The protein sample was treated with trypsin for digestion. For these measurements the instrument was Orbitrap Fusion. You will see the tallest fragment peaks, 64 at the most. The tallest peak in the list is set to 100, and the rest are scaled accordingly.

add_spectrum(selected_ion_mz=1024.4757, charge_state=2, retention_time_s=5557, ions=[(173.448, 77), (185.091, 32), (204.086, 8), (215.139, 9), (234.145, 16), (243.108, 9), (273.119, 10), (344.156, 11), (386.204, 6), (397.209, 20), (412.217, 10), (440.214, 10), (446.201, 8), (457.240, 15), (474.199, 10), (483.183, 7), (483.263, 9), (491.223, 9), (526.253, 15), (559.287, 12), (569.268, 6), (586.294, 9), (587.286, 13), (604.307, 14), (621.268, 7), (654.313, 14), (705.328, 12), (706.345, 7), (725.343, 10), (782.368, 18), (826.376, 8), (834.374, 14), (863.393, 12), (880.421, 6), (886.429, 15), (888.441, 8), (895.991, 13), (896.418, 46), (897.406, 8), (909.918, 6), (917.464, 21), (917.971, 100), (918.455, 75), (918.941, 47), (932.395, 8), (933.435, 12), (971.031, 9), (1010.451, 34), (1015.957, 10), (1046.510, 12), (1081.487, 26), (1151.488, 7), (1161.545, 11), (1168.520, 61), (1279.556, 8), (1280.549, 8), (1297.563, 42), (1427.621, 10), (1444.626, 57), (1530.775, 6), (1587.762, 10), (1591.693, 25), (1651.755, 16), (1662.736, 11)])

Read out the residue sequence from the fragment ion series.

The precursor has m/z 1024.4757 and charge 2+, which gives a neutral mass of 2046.937 Da.

y ladder as read from the C-terminus, with water plus a proton (19.018) as the base:
y2 234.145: +215.127 = a gap that fits K + S (order open)
y3 397.209: +163.064 = Y
y4 526.253: +129.044 = E
y5 654.313: +128.060 = Q
y6 725.343: +71.030 = A
y7 782.368: +57.025 = G
y8 896.418: +114.050 = N
y9 1010.451: +114.033 = N
y10 1081.487: +71.036 = A
y11 1168.520: +87.033 = S
y12 1297.563: +129.043 = E
y13 1444.626: +147.063 = F
y14 1591.693: +147.067 = F
y15 1662.736: +71.043 = A
From the final y ion to the whole peptide (MH+): 385.21 = a gap (residues unknown)

Series: b; read from: N-terminus; start: a proton (1.007):
b2 215.139: +214.132 = a gap that fits L/I + T (order open)
b4 386.204: +171.065 = a gap that fits G + N (order open)
b5 457.240: +71.036 = A
b6 604.307: +147.067 = F
b8 880.421: +276.114 = a gap that fits E + F (order open)

So far the sequence reads <214.132><171.065>AFFESANNGAQEY<215.127>, with masses in place of the unread parts.

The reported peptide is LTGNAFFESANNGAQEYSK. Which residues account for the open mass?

Gap 214.132 -> LT (214.132)
Gap 171.065 -> GN (171.064)
Gap 215.127 -> SK (215.127)
Whole peptide: calculated 2046.928 Da, measured 2046.937.

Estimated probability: 99%
Labelled peaks: 234.15: y2+, 397.21: y3+, 526.25: y4+, 654.31: y5+, 725.34: y6+, 782.37: y7+, 896.42: y8+, 1010.45: y9+, 1081.49: y10+, 1168.52: y11+, 1297.56: y12+, 1444.63: y13+, 1591.69: y14+, 1662.74: y15+, 215.14: b2+, 386.20: b4+, 457.24: b5+, 604.31: b6+, 880.42: b8+, 1151.49: y11-NH3+, 1279.56: y12-H2O+, 1280.55: y12-NH3+, 1427.62: y13-NH3+, 440.21: b5-NH3+, 586.29: b6-H2O+, 587.29: b6-NH3+, 863.39: b8-NH3+, 1015.96: p-NH3++, 243.11: int. GNA, 273.12: int. TGN, 344.16: int. TGNA